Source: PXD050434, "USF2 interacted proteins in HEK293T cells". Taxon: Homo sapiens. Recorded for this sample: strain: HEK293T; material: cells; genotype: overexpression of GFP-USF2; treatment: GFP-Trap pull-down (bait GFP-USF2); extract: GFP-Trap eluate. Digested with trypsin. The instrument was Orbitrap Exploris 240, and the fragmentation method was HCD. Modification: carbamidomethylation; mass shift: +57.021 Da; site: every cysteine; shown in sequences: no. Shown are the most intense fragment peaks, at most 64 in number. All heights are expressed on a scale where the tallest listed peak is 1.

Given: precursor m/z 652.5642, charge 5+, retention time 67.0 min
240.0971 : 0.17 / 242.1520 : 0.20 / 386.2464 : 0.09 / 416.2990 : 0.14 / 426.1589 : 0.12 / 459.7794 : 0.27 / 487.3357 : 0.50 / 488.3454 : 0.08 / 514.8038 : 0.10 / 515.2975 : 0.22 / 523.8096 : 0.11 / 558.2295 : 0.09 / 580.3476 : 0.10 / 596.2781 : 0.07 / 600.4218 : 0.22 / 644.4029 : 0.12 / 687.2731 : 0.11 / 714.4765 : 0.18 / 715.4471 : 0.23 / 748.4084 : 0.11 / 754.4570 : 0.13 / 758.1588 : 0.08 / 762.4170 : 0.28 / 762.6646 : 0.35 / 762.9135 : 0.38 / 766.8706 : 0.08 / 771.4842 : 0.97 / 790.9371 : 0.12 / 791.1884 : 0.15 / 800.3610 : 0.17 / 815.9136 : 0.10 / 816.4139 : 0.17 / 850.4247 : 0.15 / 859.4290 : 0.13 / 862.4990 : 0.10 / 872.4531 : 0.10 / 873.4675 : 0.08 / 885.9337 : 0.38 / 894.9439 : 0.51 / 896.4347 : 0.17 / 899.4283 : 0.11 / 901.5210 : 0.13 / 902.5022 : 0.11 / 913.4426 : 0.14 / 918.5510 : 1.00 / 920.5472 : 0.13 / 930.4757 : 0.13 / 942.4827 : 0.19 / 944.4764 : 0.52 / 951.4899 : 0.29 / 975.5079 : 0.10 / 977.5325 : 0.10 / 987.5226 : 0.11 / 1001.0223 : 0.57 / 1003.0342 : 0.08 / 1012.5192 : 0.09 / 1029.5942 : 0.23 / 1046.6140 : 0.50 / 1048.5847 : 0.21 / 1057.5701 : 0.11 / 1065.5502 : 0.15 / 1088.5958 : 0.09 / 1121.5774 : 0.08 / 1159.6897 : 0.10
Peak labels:
* 416.2990 = y3
* 487.3357 = y4
* 600.4218 = y5
* 771.4842 = y7
* 386.2464 = y7^2
* 918.5510 = y8
* 459.7794 = y8^2
* 1046.6140 = y9
* 523.8096 = y9^2
* 1159.6897 = y10
* 580.3476 = y10^2
* 899.4283 = b8
* 1012.5192 = b9
* 872.4531 = b15^2
* 1001.0223 = b18^2
* 754.4570 = y7-17
* 901.5210 = y8-17
* 1029.5942 = y9-17
* 515.2975 = y9-17^2
* 242.1520 = internal LQ
Match: VLGFSHEEIISMLRMVSAVLQFGNIALKR
Confidence in the match: very likely, 90%
Monoisotopic mass: 3257.7781 Da
Share of listed intensity explained: 44%
From protein: Myosin-14 (MYH14, Q7Z406)
Organism: Homo sapiens